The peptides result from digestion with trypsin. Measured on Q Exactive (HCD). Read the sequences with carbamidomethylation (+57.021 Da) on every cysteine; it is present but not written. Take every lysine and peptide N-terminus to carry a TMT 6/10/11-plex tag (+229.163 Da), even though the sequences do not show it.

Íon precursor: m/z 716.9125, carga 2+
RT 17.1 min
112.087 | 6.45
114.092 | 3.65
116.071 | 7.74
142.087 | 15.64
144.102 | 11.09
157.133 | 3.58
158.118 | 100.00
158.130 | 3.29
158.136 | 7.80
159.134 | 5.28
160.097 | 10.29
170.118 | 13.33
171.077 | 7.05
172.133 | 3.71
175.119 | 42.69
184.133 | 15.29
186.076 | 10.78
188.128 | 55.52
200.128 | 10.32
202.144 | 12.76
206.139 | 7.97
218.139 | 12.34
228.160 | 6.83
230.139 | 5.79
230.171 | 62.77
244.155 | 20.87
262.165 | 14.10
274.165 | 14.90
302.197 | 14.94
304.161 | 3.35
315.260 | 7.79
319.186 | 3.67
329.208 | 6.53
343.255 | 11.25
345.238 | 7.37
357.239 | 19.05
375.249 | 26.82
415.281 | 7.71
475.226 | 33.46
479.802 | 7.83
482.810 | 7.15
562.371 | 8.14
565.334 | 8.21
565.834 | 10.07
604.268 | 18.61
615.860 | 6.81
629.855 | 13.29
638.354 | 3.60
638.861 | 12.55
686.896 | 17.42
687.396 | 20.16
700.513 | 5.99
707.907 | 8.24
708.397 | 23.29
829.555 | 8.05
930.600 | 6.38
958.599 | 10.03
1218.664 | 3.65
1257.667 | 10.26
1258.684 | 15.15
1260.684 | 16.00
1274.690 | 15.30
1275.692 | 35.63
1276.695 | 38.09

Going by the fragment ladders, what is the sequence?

Precursor m/z = 716.9125, charge = 2+, neutral mass = 1431.810 Da.

The y ladder begins at 19.018 (water plus a proton) and is read from the C-terminus:
y1 175.119: +156.101 = R
y2 304.161: +129.042 = E
y4 475.226: +171.065 = a mass that would fit G + N
y5 604.268: +129.042 = E
Between the last y ion and the whole peptide (MH+): 828.55 = an unread stretch

b series, read from the N-terminus, starting from a proton (1.007):
b1 343.255: +342.248 = L/I with the terminal +229.16
b2 700.513: +357.258 = K(+229.16)
b3 829.555: +129.042 = E
b4 958.599: +129.044 = E

That gives LKEE[171.065 Da]ER; these steps do not settle the rest. Any L could be I.

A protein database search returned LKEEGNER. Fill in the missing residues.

GN weighs 171.064, for the gap of 171.065.
Peptide mass: 1431.809 Da (calculated).

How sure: firm
Explained peaks:
230.171	cleaved tag
175.119	y1
475.226	y4
708.397	precursor-NH3++
604.268	y5
629.855	b7++
343.255	b1
565.834	b6++ isotope
958.599	b4
707.907	precursor-H2O++
565.334	b6++
829.555	b3
479.802	b4++
315.260	a1
112.087	imm. R-NH3
930.600	a4
700.513	b2
304.161	y2